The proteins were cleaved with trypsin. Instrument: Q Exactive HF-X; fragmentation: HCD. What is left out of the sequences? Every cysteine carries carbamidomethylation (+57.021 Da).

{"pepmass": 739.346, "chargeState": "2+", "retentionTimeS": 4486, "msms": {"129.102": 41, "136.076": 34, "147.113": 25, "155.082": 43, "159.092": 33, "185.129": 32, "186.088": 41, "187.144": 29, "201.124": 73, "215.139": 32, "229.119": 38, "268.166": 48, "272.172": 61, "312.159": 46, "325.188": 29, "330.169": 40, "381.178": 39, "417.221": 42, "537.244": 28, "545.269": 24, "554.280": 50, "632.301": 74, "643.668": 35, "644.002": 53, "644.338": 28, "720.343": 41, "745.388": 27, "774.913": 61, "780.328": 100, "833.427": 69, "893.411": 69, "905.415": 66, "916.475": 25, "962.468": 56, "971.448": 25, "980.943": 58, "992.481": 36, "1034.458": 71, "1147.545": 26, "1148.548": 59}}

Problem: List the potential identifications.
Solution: ANGSWELDEDLTK
Estimated confidence: 0.99

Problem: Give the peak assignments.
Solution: 129.102 y1-H2O, 147.113 y1, 159.092 imm. W, 186.088 b2, 417.221 y7++, 720.343 y6, 833.427 y7, 962.468 y8, 1148.548 y9
Probably mixed in: DITLECISSGEPR (2+), giving 229.119 b2, 272.172 y2, 330.169 b3, 545.269 y5, 632.301 y6, 745.388 y7, 905.415 y8, 1034.458 y9, 1147.545 y10